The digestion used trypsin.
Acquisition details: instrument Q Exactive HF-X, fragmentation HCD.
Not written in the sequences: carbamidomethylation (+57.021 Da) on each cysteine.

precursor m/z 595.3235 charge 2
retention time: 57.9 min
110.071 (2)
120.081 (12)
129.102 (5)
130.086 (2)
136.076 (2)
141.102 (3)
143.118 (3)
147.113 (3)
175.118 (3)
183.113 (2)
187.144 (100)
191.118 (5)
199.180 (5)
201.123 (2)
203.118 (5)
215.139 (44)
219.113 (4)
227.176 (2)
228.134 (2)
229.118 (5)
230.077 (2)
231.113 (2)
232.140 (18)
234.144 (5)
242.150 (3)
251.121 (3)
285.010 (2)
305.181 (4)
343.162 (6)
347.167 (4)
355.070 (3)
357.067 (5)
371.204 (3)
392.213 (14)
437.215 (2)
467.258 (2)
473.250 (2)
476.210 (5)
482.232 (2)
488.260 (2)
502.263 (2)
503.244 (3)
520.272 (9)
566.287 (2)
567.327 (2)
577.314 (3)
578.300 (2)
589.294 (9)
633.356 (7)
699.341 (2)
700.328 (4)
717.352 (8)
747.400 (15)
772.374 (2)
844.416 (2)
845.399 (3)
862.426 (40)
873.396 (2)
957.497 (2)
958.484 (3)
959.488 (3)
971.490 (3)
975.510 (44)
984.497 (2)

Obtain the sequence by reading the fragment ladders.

For precursor m/z 595.3235 and charge 2+: neutral mass 1188.632 Da.

For the y series, read from the C-terminus and start from water plus a proton (19.018):
y1 147.113: +128.095 = K
y2 234.144: +87.031 = S
y3 305.181: +71.037 = A
y4 392.213: +87.032 = S
y5 520.272: +128.059 = Q
y6 633.356: +113.084 = L/I
y7 747.400: +114.044 = N
y8 862.426: +115.026 = D
y9 975.510: +113.084 = L/I
Last y ion to whole peptide (MH+): 214.13 = tentatively L/I + T, order unknown

These steps get as far as <gap 214.13>LDNLQSASK, leaving the gaps open. Read L as L or I.

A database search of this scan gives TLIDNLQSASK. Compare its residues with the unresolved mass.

214.13 = TL (calculated 214.132)
Total: 1188.635 Da calculated, 1188.632 Da from the precursor.

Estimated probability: 99%
Peak assignments:
129.102 → y1-H2O
130.086 → y1-NH3
147.113 → y1
187.144 → a2
199.180 → int. LI-CO
201.123 → int. ID-CO
215.139 → b2
227.176 → int. LI
228.134 → int. NL
229.118 → int. ID
230.077 → int. DN
234.144 → y2
242.150 → int. LQ
305.181 → y3
343.162 → int. IDN
392.213 → y4
488.260 → y9^2
502.263 → y5-H2O
503.244 → y5-NH3
520.272 → y5
633.356 → y6
747.400 → y7
844.416 → y8-H2O
845.399 → y8-NH3
862.426 → y8
957.497 → y9-H2O
958.484 → y9-NH3
959.488 → y9-NH3 M+1
975.510 → y9